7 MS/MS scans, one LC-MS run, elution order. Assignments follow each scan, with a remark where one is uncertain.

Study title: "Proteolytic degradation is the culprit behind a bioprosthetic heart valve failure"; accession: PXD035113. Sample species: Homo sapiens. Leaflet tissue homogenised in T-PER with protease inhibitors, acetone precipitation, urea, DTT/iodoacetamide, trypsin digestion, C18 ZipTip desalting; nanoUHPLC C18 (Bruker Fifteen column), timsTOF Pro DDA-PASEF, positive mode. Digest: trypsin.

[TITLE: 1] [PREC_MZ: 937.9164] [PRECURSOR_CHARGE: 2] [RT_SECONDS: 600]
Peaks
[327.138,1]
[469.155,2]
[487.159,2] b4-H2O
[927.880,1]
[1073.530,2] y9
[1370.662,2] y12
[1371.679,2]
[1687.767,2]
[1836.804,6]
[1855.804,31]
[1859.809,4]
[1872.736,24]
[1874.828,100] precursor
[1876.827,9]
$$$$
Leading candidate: [+57.0215]-EGTC[+57.0215]PEAPTDEC[+57.0215]KPVK
Probability: 30%
Runners-up: E[+57.0215]GTC[+57.0215]PEAPTDEC[+57.0215]KPVK (prob. 10%)
Observed mass: 1873.818 Da

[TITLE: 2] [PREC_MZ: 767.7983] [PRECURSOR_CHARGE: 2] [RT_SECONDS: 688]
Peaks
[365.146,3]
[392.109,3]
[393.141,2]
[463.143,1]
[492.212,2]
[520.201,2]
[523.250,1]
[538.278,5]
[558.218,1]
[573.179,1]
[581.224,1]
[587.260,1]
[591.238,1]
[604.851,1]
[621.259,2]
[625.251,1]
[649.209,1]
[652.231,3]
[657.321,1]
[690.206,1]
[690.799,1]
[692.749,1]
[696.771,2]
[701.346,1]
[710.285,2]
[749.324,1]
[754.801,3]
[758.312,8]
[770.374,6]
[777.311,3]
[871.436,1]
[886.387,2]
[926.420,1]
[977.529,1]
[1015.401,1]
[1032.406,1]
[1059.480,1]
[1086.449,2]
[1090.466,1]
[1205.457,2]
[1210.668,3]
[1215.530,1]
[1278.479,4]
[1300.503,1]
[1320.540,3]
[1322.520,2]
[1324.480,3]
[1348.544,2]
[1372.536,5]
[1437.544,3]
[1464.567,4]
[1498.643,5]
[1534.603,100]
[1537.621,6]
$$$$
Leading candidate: no peptide assigned
Observed mass: 1533.582 Da

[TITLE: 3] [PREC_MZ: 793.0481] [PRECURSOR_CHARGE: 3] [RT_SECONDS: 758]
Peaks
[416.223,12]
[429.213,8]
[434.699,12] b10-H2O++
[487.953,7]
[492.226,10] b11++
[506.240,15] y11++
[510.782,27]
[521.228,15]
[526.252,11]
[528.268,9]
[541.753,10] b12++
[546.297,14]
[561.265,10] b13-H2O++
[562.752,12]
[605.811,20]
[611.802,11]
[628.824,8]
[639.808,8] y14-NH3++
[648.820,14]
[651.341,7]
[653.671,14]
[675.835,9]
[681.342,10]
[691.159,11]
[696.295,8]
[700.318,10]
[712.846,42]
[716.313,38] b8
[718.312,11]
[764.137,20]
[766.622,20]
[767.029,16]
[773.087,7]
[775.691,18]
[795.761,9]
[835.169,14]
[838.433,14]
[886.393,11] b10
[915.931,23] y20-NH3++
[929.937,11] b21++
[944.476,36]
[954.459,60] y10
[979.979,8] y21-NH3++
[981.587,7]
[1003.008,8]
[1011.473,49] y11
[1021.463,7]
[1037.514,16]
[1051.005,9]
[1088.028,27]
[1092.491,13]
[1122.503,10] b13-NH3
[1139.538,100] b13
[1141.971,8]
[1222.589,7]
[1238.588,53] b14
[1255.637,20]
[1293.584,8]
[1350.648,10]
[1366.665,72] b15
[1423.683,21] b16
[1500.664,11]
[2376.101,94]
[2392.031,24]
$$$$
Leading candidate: GDTGAKGEP[+15.9949]GPVGVQGPP[+15.9949]GPAGEEGK
Probability: 35%
Observed mass: 2376.122 Da

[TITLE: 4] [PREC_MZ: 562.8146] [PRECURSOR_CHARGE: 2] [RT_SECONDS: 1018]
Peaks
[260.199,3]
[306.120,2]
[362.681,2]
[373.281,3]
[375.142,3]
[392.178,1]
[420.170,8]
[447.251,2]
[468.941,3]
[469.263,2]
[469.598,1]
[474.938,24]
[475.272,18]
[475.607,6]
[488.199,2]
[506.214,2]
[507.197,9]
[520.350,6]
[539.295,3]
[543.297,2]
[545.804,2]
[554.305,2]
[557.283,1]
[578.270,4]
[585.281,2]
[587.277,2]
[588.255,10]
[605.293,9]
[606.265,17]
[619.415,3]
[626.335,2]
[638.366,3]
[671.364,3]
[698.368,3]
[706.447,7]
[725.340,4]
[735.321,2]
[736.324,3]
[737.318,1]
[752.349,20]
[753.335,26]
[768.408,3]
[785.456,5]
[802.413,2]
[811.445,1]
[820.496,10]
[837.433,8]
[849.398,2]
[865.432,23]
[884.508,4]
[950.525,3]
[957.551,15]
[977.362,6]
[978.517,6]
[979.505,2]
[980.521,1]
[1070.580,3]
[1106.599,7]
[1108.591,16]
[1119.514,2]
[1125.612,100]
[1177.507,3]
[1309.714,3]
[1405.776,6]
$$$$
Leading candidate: no reliable match
Observed mass: 1123.615 Da

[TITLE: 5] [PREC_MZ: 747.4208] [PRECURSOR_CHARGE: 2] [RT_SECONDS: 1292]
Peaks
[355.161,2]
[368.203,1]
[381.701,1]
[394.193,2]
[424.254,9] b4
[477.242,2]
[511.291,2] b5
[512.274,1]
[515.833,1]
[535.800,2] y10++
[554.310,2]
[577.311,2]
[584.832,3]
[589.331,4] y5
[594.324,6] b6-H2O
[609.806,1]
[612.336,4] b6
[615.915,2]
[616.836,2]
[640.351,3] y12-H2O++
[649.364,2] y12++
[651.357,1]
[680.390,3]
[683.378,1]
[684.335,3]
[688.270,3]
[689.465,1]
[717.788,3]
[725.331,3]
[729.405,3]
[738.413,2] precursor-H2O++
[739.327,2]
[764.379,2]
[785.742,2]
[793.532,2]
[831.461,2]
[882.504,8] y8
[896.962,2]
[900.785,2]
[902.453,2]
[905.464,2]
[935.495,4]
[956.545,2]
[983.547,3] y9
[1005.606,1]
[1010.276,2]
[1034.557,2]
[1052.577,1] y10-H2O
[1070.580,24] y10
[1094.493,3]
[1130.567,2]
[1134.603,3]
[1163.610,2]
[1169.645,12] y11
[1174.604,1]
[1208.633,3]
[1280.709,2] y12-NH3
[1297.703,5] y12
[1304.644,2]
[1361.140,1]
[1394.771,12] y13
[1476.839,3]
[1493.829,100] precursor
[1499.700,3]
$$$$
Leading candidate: VPQVSTPT[-18.0106]LVEVSR
Probability: 80%
Observed mass: 1492.827 Da

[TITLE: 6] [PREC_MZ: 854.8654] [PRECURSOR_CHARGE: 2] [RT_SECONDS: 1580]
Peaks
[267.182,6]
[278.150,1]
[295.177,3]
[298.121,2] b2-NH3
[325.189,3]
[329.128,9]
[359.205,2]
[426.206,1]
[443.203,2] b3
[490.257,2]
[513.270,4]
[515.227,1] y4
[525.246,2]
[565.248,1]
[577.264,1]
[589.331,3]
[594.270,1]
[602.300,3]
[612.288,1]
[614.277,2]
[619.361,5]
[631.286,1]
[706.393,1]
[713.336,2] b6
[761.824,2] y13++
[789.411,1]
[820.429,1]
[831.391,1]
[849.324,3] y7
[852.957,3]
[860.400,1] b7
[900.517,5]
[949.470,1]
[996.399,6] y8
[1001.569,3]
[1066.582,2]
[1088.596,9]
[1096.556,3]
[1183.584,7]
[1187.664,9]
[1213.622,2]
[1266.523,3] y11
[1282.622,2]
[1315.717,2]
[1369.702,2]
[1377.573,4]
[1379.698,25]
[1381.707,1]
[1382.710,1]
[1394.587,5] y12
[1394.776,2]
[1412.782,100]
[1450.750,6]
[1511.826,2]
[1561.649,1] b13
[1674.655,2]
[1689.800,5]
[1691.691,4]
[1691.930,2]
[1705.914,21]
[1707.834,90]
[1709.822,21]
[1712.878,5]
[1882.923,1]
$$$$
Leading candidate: WQQGNVFSC[+57.0215]SVMHE
Probability: 90%
Bonds covered: 7 of 13
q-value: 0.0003
Observed mass: 1707.716 Da

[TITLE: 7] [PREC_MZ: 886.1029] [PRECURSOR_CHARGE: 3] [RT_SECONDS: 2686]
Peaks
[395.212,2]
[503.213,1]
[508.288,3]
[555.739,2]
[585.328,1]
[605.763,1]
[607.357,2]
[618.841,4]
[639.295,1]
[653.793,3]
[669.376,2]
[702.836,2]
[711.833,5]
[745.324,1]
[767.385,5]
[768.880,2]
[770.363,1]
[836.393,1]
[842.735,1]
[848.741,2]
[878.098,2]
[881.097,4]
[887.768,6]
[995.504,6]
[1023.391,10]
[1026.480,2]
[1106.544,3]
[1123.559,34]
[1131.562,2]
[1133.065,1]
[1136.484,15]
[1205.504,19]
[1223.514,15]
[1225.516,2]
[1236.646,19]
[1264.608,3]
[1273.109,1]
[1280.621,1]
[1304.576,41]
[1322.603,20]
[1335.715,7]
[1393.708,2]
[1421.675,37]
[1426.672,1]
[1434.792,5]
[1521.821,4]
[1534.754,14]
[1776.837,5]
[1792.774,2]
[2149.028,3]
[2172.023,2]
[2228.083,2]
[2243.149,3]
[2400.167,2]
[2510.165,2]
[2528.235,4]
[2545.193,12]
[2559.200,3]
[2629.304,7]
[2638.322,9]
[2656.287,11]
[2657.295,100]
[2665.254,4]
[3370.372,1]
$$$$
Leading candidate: no confident match
Observed mass: 2655.287 Da